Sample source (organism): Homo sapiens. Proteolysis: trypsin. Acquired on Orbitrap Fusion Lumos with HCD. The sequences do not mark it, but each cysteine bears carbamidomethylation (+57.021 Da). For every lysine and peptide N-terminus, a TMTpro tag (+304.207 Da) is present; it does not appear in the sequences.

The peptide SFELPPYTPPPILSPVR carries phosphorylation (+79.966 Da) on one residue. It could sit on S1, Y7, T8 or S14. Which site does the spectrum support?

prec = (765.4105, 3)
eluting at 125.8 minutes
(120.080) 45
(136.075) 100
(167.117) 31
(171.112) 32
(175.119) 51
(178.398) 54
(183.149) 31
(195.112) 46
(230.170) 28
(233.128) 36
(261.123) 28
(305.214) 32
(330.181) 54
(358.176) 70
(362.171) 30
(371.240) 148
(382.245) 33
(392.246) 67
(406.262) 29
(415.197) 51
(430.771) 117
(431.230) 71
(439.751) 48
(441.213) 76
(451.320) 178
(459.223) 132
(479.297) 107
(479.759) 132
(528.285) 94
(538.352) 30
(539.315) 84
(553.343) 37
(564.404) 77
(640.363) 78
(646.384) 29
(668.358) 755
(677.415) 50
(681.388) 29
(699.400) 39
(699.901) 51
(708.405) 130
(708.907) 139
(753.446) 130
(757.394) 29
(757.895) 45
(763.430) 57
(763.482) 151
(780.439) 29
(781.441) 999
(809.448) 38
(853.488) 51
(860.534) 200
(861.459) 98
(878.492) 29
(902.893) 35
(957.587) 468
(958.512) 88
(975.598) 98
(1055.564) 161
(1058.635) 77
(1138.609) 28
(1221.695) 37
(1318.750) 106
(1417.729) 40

ion(s): y8²⁺ at 479.759, y7 at 861.459 and y9 at 1055.564 | fits: S14 | does not fit: T8. Putting the modification on S14 matches y8²⁺ at 479.759, y7 at 861.459 and y9 at 1055.564; putting it on Y7 does not. Fits S14, not S1: b3 at 668.358, b4 at 781.441 and y9 at 1055.564. Localized to S14: SFELPPYTPPPILS[+79.9663]PVR.

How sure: almost certain, 99%
Fragment assignments:
120.080,Imm-F
136.075,Imm-Y
167.117,internal-PP-CO
175.119,y1
195.112,internal-PP
233.128,internal-PY-CO
261.123,internal-PY
305.214,whole tag
358.176,internal-PPY
362.171,internal-PYT
371.240,y3
382.245,y7-H3PO4²⁺
392.246,b1
430.771,y8-H3PO4²⁺
431.230,y7²⁺
459.223,internal-PPYT
479.297,y9-H3PO4²⁺
479.759,y8²⁺
528.285,y9²⁺
539.315,b2
553.343,y5-H3PO4
640.363,a3
668.358,b3
708.405,y13-H3PO4²⁺
708.907,y13-H3PO4²⁺+i
753.446,a4
757.394,y13²⁺
757.895,y13²⁺+i
763.430,b4-H2O
763.482,y7-H3PO4
781.441,b4
860.534,y8-H3PO4
861.459,y7
878.492,b5
957.587,y9-H3PO4
958.512,y8
1055.564,y9
1058.635,y10-H3PO4
1138.609,b7
1221.695,y11-H3PO4
1318.750,y12-H3PO4